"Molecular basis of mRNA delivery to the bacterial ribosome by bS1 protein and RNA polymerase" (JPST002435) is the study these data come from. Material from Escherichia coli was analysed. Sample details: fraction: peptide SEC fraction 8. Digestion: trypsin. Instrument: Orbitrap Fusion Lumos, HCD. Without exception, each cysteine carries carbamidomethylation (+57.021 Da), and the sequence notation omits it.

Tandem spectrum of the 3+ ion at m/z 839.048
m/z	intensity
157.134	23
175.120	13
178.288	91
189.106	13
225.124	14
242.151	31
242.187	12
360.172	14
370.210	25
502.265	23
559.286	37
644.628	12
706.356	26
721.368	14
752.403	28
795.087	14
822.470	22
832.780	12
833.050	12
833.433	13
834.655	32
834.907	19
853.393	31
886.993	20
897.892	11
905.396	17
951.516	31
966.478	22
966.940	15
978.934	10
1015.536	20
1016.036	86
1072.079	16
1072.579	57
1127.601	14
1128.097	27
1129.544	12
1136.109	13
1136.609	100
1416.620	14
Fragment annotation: y1 at 175.12 | y4 at 502.27 | y5 at 559.29 | y6 at 706.36 | b8 at 721.37 | precursor-H2O(3+) at 833.05 | y7 at 853.39 | y15(2+) at 897.89 | b17(2+) at 905.40 | y8 at 966.48 | b18(2+) at 978.93 | y9 at 1129.54 | y12 at 1416.62
Likeliest peptide: GTPAHSAVSYQDGDYLM[+15.9949]FGPETR (90%)
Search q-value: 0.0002
Neutral mass: 2514.122 Da
Order taken from the database: G1-V8, S9-Q11, D12-D14, P20-T22